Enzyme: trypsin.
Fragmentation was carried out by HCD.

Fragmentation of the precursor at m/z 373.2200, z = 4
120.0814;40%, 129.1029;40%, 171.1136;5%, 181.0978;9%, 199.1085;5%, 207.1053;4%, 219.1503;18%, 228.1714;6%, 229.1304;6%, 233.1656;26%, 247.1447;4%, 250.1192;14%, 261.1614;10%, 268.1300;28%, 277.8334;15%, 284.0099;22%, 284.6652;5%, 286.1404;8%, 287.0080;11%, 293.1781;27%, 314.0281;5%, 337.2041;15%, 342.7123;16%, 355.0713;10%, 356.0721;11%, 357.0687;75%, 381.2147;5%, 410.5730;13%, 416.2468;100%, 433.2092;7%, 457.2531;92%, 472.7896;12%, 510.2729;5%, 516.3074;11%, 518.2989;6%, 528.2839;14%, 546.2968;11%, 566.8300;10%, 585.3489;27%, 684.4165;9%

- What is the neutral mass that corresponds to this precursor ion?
  (m/z − 1.00728) × 4 = 1488.851 Da.

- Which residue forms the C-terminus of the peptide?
  Arginine (R).

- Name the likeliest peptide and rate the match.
  FIPTSIFVKPQGR
Assignment confidence: very strong

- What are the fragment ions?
  120.0814 [Imm-F], 171.1136 [int PT-CO], 181.0978 [int PT-H2O], 199.1085 [int PT], 219.1503 [int FV-CO], 228.1714 [int VK], 229.1304 [y4++], 233.1656 [a2], 247.1447 [int FV], 261.1614 [b2], 268.1300 [int PTS-H2O], 277.8334 [y7+++], 284.6652 [y5-NH3++], 286.1404 [int PTS], 293.1781 [y5++], 342.7123 [y6++], 410.5730 [y11+++], 416.2468 [y7++], 457.2531 [y4], 472.7896 [y8++], 516.3074 [y9++], 518.2989 [a5], 528.2839 [b5-H2O], 546.2968 [b5], 566.8300 [y10++], 585.3489 [y5], 684.4165 [y6]